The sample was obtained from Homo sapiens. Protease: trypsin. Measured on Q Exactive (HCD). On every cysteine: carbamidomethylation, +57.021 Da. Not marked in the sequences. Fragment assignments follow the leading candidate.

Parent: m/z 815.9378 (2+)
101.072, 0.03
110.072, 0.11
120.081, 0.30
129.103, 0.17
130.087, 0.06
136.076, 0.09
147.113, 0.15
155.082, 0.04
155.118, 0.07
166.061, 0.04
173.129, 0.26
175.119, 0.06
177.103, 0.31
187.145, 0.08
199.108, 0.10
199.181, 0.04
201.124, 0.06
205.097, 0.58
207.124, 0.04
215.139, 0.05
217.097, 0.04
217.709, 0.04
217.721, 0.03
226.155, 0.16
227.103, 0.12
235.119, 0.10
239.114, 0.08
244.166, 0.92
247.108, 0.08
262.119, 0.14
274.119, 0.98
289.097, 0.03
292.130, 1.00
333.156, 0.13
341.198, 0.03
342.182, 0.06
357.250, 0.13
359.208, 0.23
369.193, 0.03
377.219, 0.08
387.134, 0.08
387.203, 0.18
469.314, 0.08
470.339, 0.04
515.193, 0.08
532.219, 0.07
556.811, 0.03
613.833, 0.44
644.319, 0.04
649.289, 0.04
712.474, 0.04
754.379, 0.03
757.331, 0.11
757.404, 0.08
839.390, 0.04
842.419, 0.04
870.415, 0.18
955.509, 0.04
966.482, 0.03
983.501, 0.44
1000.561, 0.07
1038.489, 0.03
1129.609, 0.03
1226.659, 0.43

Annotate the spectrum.
ion	m/z
b3	292.130
b3-H2O	274.119
y2	244.166
b2	205.097
y9 2+	613.833
y9	1226.659
a2	177.103
immonium F	120.081
internal-SI-CO	173.129
b4-H2O	387.203
internal-PECQK[GG]L	870.415
y1-H2O	129.103
y2-H2O	226.155
y1	147.113
y3	357.250
internal-PE	227.103
internal-PECQK[GG]	757.331
internal-PE-CO	199.108
internal-K[GG]LL	469.314
internal-PECQ	515.193
internal-PEC	387.134
y7	1000.561
y1-NH3	130.087
internal-SI	201.124
y4	470.339
y5	712.474
internal-CQK[GG]L	644.319
y8	1129.609
immonium Q	101.072
internal-CQ	289.097

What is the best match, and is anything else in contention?
* GFSIPECQK[GG]LLPK, probability 99%